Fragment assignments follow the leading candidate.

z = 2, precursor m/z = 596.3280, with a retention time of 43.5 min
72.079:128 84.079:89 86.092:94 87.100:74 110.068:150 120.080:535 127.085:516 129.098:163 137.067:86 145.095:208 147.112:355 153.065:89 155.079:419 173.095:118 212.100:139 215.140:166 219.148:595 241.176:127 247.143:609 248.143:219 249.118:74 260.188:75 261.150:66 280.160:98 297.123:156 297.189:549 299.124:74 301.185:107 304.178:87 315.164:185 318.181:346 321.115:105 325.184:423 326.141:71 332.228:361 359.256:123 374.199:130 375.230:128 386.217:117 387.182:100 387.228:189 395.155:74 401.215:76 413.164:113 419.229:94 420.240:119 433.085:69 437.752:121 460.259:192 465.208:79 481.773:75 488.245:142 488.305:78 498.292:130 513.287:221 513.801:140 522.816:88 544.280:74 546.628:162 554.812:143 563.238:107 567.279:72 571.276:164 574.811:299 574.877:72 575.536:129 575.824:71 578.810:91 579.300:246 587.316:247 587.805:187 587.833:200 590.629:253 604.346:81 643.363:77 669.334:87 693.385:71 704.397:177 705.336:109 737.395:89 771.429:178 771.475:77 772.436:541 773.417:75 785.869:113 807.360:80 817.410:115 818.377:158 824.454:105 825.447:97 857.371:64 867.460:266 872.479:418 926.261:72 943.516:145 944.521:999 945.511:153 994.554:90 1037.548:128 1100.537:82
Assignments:
147.112 y1+
375.230 y3+
488.305 y4+
704.397 y6+
867.460 y7+
1037.548 y9+
155.079 b2+
212.100 b3+
325.184 b4+
488.245 b5+
817.410 b8+
301.185 y2-NH3+
481.773 y8-H2O++
137.067 b2-H2O+
571.276 b6-H2O+
127.085 a2+
297.189 a4+
587.316 precursor-H2O++
587.805 precursor-NH3++
Top candidate: GPGLYTDIGK(+43.01)K
Match confidence: probable, 90%
Not ruled out: -
Mods: carbamylation on K10 | Formula: C53H86N14O17 | Monoisotopic mass: 1190.6295 Da | Precursor mass error: +10.0 ppm | Bond coverage: 7 of 10 | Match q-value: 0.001 | Protein: Mitochondrial outer membrane protein porin of 34 kDa (L484_001516, W9QZM5) | Residues whose order the peaks leave open: G1-P2, T6-D7, G9-K10

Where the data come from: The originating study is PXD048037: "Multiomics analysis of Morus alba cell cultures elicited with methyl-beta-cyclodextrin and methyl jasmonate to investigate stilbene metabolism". Biological source: Morus alba. Experimental condition: material: suspension culture cells; extract: total protein, phenol extraction, tryptic digest. The protease here was trypsin. MS2 spectra: CID, acquired on 6550 iFunnel Q-TOF LC/MS.